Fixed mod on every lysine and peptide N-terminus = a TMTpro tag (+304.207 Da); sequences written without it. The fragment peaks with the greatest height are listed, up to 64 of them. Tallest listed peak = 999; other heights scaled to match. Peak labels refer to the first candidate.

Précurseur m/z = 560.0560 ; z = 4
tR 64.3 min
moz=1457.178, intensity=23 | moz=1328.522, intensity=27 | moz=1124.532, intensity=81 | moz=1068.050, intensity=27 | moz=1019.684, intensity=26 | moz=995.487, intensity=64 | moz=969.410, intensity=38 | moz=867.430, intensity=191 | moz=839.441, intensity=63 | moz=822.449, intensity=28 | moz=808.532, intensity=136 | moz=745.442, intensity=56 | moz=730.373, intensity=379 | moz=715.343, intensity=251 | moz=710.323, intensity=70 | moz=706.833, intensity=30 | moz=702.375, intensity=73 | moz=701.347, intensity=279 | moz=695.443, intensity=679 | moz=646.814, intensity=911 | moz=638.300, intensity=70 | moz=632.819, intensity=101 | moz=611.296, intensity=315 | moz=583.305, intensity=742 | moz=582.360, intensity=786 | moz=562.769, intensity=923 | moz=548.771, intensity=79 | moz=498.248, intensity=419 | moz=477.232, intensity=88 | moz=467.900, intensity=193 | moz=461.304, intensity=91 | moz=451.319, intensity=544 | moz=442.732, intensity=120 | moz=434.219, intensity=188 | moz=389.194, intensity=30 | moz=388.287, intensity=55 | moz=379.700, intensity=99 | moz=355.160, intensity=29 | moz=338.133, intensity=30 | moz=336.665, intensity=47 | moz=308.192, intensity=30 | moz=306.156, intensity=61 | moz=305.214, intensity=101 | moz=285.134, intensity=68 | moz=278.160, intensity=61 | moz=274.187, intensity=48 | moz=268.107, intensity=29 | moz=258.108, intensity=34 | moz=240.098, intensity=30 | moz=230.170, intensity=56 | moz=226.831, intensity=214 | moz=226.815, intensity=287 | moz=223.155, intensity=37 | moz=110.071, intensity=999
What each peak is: y(1) 451.319 | y(2) 582.360 | y(3) 695.443 | y(4) 808.532 | b(2) 583.305 | b(3) 730.373 | b(4) 867.430 | b(4) 2+ 434.219 | b(5) 995.487 | b(5) 2+ 498.248 | b(6) 1124.532 | b(6) 2+ 562.769 | b(7) 2+ 611.296 | b(8) 2+ 646.814 | b(9) 2+ 715.343 | b(9) 3+ 477.232 | b(8)-NH3 2+ 638.300 | b(9)-NH3 2+ 706.833 | a(3) 702.375 | a(4) 839.441 | internal-QE-H2O 240.098 | internal-QE 258.108 | internal-FH 285.134 | internal-PAH 306.156 | internal-QEP 355.160 | imm H 110.071 | tag ion 305.214
Likeliest peptide: YDFHQEPAHILMK
Confidence: high, 99%
Precursor error: -0.5 ppm
Backbone bonds with an ion: 11 of 12
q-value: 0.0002
Measured neutral mass: 2236.195 Da

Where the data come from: The digestion used trypsin. Which instrument? Orbitrap Fusion Lumos.